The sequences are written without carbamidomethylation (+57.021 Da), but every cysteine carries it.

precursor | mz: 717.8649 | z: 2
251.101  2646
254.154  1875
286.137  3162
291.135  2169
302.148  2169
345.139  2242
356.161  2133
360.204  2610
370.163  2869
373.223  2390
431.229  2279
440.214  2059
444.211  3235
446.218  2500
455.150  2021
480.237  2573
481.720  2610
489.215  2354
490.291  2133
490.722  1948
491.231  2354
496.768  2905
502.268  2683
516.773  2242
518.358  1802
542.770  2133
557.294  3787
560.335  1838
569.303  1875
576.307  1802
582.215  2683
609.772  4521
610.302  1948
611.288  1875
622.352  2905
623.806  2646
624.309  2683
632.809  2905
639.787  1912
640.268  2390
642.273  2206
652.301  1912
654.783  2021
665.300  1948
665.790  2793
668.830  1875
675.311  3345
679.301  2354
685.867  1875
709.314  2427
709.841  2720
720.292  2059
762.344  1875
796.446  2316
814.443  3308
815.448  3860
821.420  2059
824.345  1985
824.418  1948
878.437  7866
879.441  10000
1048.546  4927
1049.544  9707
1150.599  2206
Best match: VADTGIGM[Oxidation]NAATVAK (prob. 0.99)
PTMs: oxidation on M8
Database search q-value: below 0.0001
Source protein: histidine kinase (CCNA_03171, A0A0H3CCG2)
Residues: 621-635
Observed mass: 1433.715 Da
Peak labels:
286.14	b3+
444.21	b5+
557.29	b6+
560.34	y6+
623.81	y13-H2O++
624.31	y13-NH3++
632.81	y13++
685.87	p-CH4SO++
814.44	y9-CH4SO+
821.42	y8+
878.44	y9+
1048.55	y11+

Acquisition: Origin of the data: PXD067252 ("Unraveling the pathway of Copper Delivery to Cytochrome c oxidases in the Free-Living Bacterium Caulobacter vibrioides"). The sample was obtained from Caulobacter vibrioides NA1000. Recorded for this sample: strain: NA1000; material: whole cells. Digestion was done with trypsin. The mass spectrometer used for acquisition was timsTOF Pro.